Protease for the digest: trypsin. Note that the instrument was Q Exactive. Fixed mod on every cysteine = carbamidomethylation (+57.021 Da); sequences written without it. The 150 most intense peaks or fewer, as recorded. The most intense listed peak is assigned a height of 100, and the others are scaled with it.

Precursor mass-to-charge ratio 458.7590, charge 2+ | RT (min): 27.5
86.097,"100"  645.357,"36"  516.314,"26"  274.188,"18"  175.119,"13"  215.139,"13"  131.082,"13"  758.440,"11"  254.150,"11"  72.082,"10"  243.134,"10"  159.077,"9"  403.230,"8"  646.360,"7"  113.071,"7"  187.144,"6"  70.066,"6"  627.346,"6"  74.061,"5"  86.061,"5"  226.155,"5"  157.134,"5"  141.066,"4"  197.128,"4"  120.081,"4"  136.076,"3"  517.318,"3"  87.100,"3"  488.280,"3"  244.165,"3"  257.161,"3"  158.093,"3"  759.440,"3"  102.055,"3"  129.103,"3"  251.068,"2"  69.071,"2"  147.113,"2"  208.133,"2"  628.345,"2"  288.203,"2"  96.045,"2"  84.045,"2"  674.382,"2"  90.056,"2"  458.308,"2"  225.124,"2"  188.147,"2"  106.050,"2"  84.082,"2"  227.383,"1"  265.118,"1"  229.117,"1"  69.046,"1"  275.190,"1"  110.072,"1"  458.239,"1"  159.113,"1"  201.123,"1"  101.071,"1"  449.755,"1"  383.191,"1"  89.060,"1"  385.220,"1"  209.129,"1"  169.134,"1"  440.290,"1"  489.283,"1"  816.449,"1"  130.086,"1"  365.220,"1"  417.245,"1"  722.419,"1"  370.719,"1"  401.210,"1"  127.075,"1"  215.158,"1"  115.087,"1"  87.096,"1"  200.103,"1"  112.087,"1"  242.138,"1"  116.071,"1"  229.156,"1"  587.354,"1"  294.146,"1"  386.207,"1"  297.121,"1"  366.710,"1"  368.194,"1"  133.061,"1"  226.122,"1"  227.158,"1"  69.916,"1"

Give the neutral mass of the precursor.
Applying (m/z − 1.00728) × 2 yields 915.503 Da.

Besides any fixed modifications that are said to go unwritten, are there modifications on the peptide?
None.

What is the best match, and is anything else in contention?
1) GTIELEVR, probability 0.99

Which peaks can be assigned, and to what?
ion	m/z
imm(V)	72.082
imm(T)	74.061
imm(E-H2O)	84.045
imm(L/I)	86.097
imm(L/I) isotope	87.100
imm(E)	102.055
imm(R-NH3)	112.087
a2	131.082
b2-H2O	141.066
y1-NH3	158.093
b2	159.077
y1	175.119
int. TI-CO	187.144
int. TI-CO isotope	188.147
int. TI-H2O	197.128
int. EV-CO	201.123
int. TI	215.139
int. IE-H2O	225.124
int. EV	229.117
int. IE	243.134
a3	244.165
b3-H2O	254.150
y2-NH3	257.161
y2	274.188
y2 isotope	275.190
y6-H2O 2+	370.719
b4-H2O	383.191
y3-H2O	385.220
y3-NH3	386.207
y3	403.230
prec-H2O 2+	449.755
y4	516.314
y4 isotope	517.318
y5-H2O	627.346
y5-H2O isotope	628.345
y5	645.357
y5 isotope	646.360
y6	758.440
y6 isotope	759.440

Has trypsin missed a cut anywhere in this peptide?
No, none.

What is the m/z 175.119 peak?
m/z 175.119 corresponds to y1, i.e. the last residue (R), charge 1+.

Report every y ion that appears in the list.
y1, y2, y3, y4, y5 and y6.

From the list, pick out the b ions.
b2.